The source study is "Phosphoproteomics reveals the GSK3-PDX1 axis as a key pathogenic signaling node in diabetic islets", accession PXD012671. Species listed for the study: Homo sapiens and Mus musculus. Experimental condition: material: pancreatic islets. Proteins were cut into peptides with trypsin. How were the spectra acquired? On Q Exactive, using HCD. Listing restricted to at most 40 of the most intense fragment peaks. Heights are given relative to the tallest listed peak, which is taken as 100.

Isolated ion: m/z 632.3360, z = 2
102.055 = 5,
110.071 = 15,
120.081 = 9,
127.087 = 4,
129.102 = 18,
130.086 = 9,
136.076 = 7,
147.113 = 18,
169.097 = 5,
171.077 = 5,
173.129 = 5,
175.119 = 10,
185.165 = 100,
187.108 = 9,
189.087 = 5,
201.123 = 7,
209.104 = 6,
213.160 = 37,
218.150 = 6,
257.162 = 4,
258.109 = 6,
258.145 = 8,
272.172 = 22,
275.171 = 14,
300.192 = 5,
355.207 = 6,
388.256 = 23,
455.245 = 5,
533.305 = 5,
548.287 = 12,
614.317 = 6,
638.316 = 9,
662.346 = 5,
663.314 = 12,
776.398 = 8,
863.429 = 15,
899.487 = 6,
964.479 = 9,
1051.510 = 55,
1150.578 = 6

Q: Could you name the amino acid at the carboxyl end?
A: The residue is lysine (K).

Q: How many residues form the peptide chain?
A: Residues: 11.

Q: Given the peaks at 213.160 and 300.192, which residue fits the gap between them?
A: The observed gap, 87.032, agrees with the residue mass of serine (S), 87.032.

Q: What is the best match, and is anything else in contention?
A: IVSTSLDC[+57.0215]LQK, very strong, 99%

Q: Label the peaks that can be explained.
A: 185.165 a2, 1051.510 y9, 213.160 b2, 388.256 y3, 147.113 y1, 129.102 y1-H2O, 863.429 y7, 275.171 y2, 663.314 y5, 548.287 y4, 130.086 y1-NH3, 964.479 y8, 187.108 internal VS, 776.398 y6, 258.145 y2-NH3, 201.123 internal SL, 1150.578 y10, 171.077 internal ST-H2O, 189.087 internal ST, 300.192 b3, 173.129 internal SL-CO, 169.097 internal VS-H2O, 257.162 y2-H2O

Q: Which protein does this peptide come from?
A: Brefeldin A-inhibited guanine nucleotide-exchange protein 1 (ARFGEF1, Q9Y6D6, Homo sapiens), residues 95 to 105; the same sequence is also encoded elsewhere (other genes: 1).

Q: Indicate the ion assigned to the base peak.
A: The ion a2 accounts for m/z 185.165: the first 2 residues (IV), charge 1+, minus CO.